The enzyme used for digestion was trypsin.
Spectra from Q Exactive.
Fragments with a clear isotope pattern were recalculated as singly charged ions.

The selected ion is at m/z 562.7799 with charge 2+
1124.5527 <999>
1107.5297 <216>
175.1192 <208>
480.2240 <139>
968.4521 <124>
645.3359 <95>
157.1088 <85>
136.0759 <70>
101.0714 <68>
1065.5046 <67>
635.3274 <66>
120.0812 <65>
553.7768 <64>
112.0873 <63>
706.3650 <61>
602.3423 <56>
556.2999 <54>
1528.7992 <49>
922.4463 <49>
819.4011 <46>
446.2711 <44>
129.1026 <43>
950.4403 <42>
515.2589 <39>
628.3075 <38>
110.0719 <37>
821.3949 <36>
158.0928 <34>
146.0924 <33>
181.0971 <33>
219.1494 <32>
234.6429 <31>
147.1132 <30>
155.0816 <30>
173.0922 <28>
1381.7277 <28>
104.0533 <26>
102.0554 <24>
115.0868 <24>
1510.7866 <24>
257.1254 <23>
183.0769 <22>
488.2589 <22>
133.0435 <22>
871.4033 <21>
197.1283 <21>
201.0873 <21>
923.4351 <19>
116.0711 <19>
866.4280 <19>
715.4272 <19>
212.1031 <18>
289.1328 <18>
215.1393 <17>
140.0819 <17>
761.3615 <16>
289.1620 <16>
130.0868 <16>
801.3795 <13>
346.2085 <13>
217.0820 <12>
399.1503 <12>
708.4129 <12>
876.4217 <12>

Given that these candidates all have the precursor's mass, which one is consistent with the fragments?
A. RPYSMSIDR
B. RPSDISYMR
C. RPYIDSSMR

Option C.

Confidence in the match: 0.99
Fragment ions: 104.0533 [imm. M], 112.0873 [imm. R-NH3], 136.0759 [imm. Y], 157.1088 [y1-H2O], 158.0928 [y1-NH3], 175.1192 [y1], 289.1328 [y2-NH3], 480.2240 [y4], 553.7768 [precursor-H2O²⁺], 628.3075 [b5-NH3], 645.3359 [b5], 819.4011 [b7], 871.4033 [y7], 922.4463 [a8], 950.4403 [b8], 968.4521 [y8], 1124.5527 [precursor]